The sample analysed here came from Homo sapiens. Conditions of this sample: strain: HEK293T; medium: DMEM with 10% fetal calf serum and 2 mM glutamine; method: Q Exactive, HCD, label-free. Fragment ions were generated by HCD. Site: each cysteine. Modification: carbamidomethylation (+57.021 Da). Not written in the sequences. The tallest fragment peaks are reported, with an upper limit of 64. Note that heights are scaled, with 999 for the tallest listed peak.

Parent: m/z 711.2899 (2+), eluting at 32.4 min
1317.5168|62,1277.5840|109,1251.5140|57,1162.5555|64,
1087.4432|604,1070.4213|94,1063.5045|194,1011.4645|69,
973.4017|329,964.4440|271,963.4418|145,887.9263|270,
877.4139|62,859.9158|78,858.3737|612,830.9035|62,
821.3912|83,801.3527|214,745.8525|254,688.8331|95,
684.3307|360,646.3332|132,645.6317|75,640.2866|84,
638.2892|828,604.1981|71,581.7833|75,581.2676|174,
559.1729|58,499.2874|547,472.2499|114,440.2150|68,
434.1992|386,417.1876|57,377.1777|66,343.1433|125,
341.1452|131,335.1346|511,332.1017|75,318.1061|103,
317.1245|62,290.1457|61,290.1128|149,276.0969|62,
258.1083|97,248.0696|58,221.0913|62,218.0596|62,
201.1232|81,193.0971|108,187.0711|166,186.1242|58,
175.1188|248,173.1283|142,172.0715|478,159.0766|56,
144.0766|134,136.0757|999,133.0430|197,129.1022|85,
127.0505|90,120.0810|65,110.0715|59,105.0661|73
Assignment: NGYNDGYGFGSDR - 0.99
Formula: C60H80N18O23 | From protein: Heterogeneous nuclear ribonucleoprotein H (HNRNPH1, P31943) | Residues: 247-259 | Taxon: Homo sapiens
Fragment ions:
m/z 120.0810: imm(F)
m/z 136.0757: imm(Y)
m/z 144.0766: a2
m/z 172.0715: b2
m/z 175.1188: y1
m/z 193.0971: internal GY-CO
m/z 221.0913: internal GY
m/z 290.1457: y2
m/z 317.1245: b3-H2O
m/z 318.1061: b3-NH3
m/z 335.1346: b3
m/z 377.1777: y3
m/z 434.1992: y4
m/z 581.2676: y5
m/z 604.1981: b6-NH3
m/z 638.2892: y6
m/z 801.3527: y7
m/z 858.3737: y8
m/z 973.4017: y9
m/z 1070.4213: y10-NH3
m/z 1087.4432: y10